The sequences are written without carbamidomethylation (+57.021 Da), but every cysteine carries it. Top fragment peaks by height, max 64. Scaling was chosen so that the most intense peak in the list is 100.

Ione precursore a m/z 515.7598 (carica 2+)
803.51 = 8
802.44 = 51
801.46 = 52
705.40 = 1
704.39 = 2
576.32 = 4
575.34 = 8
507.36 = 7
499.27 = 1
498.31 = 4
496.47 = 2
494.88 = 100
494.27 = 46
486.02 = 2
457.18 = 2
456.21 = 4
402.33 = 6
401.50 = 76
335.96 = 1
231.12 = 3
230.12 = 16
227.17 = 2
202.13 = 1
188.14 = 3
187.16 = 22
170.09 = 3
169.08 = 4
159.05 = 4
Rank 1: (+43.01)-WPEPVFGR (confidence 35%)
Fragment annotation: 401.50 y7++; 801.46 y7; 230.12 b1; 575.34 y5; 456.21 b3; 159.05 W immonium; 576.32 y5 13C; 704.39 y6; 202.13 a1

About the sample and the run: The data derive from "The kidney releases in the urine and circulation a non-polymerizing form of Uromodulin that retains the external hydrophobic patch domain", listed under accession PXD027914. Organism of origin: Homo sapiens. Sample conditions: method: Orbitrap Fusion Lumos, trypsin digest, CID. Proteolysis was carried out with trypsin. The fragments were produced by CID. Fragment m/z values are accurate only to about 0.5.